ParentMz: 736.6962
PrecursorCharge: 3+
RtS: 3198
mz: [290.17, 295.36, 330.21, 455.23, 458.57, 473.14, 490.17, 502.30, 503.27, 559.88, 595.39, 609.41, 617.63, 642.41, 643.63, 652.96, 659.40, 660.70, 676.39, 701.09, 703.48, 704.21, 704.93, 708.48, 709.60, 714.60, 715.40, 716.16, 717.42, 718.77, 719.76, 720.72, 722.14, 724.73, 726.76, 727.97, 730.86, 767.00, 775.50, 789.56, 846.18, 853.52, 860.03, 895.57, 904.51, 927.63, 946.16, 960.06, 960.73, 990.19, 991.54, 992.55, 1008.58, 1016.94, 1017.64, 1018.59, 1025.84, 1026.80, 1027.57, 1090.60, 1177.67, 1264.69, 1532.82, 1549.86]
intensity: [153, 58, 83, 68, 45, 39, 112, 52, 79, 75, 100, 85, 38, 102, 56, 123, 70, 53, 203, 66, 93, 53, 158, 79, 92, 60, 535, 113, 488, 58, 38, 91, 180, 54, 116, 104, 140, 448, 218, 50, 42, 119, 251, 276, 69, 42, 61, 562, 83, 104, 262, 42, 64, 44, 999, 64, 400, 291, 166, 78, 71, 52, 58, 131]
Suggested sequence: (tmt)-GSERPSTSSVSEVWAEDR
Est. probability: 99%
Modifications: a TMT 6/10/11-plex tag on the N-terminus
Calculated monoisotopic mass: 2207.0657 Da
Precursor error: +0.5 ppm
Cleavages seen: 14 of 17
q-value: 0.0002
Taxon: Homo sapiens
Observed mass: 2207.067 Da
Residues the ladder does not order: G1-E3, S6-T7
Interpreted peaks: 290.17 (y2), 330.21 (b4^2), 490.17 (y4), 503.27 (b3), 559.88 (b9^2), 609.41 (b10^2), 642.41 (b4-NH3), 652.96 (b11^2), 676.39 (y5), 708.48 (b12-H2O^2), 717.42 (b12^2), 726.76 (y13^2), 730.86 (precursor-H2O^3), 767.00 (b13^2), 775.50 (y6), 853.52 (y15^2), 860.03 (b14^2), 895.57 (b15^2), 904.51 (y7), 927.63 (b7-NH3), 960.06 (b16^2), 991.54 (y8), 992.55 (y8 13C), 1008.58 (b17-H2O^2), 1017.64 (b17^2), 1090.60 (y9), 1177.67 (y10), 1264.69 (y11), 1532.82 (b13), 1549.86 (y14)

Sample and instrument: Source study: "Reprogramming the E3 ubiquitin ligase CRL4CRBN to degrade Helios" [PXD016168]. The sample was sourced from Homo sapiens. Experimental condition: run type: fraction series; strain: Jurkat; material: cells; health: T-cell acute lymphoblastic leukemia cell line; time: 4 hours; tmt channels: vehicle (DMSO) x3, ALV1 1 µM, ALV2 1 µM; fraction: 18. The proteins underwent trypsin digestion. Data were collected with CID fragmentation on Orbitrap Fusion Lumos. Expect fragment mass errors of up to 0.5 m/z.